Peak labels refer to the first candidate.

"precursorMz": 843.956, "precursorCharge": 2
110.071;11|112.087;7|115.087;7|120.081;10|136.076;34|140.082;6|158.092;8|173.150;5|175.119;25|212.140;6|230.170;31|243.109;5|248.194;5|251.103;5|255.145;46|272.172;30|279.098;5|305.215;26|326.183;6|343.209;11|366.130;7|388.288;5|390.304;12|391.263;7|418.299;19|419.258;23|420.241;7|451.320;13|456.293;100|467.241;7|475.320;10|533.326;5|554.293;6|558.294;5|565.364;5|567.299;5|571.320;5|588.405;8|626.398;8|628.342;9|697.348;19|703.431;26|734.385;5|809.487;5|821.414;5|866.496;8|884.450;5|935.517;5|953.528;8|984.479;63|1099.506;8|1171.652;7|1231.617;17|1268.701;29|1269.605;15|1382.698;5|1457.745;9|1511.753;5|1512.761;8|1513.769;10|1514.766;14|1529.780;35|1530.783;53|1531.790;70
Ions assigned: {"y1": 175.119, "y2": 272.172, "y3": 343.209, "y4": 456.293, "y5": 571.320, "y6": 734.385, "y7": 821.414, "y8": 984.479, "y9": 1099.506, "y11": 1269.605, "b1": 418.299, "b2": 475.320, "b3": 588.405, "b4": 703.431, "b5": 866.496, "b6": 953.528, "b8": 1231.617, "y1-NH3": 158.092, "y2-NH3": 255.145, "y3-NH3": 326.183, "y5-NH3": 554.293, "b6-H2O": 935.517, "a1": 390.304, "internal YS": 251.103, "internal DY": 279.098, "internal DYS": 366.130, "Imm-R-NH3": 112.087, "Imm-Y": 136.076, "intact tag": 305.215}
First choice: [TMTpro]-LGLDYSYDLAPR [99%]
Explained intensity: 54% | Bonds covered: 11 of 11 | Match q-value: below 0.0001 | Protein match: Phospholipase B-like 1 (PLBD1, Q6P4A8) | Location: 422-433 | Organism: Homo sapiens | Neutral mass: 1685.897 Da

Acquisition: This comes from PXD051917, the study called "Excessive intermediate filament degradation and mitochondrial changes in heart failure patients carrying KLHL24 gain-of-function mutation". The sample was sourced from Homo sapiens. Enzyme used for proteolysis: trypsin. The instrument was Orbitrap Exploris 480, and the fragmentation method was HCD.